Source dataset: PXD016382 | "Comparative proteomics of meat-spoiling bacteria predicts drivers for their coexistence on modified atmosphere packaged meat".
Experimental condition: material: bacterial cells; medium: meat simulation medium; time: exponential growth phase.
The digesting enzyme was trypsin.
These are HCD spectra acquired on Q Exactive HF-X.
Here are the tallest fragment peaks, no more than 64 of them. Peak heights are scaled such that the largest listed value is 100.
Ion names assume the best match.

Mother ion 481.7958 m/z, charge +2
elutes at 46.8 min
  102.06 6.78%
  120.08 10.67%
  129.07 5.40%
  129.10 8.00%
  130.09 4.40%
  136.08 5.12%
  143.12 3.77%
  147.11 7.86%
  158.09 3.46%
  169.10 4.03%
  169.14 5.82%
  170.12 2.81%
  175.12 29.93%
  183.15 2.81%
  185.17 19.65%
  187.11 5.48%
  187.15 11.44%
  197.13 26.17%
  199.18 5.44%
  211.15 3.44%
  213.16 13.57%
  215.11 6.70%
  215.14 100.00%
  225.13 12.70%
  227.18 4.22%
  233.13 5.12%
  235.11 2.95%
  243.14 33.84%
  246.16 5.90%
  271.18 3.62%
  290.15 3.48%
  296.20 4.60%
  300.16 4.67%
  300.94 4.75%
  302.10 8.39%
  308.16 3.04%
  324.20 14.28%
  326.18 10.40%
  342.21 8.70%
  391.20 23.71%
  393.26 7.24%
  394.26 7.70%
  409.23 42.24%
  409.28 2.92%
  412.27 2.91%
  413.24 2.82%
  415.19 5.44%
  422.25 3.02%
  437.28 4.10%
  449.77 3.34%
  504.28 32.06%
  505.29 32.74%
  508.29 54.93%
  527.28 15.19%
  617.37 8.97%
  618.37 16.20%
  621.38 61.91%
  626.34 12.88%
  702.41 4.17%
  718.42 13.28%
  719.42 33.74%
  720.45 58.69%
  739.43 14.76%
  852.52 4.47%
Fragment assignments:
- y(1), 175.12
- y(2), 246.16
- y(3), 409.23
- y(4), 508.29
- y(5), 621.38
- y(6), 720.45
- b(2), 243.14
- b(3), 342.21
- y(1)-NH3, 158.09
- b(2)-H2O, 225.13
- b(3)-H2O, 324.20
- b(4)-H2O, 437.28
- a(1), 102.06
- a(2), 215.14
- int(IV-CO), 185.17
- int(IV), 213.16
- int(YA), 235.11
- imm Y, 136.08
Possible sequences:
1) EIVLVYAR - very strong, 99%
PTMs: none
Bonds covered: 6 of 7
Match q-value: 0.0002
Neutral mass: 961.577 Da
Residues the ladder does not order: E1-I2
Further peaks fit a co-eluting peptide: ELTLLTDR (2+, m/z 480.78): y(2) 290.15, y(3) 391.20, y(4) 504.28, y(5) 617.37, y(6) 718.42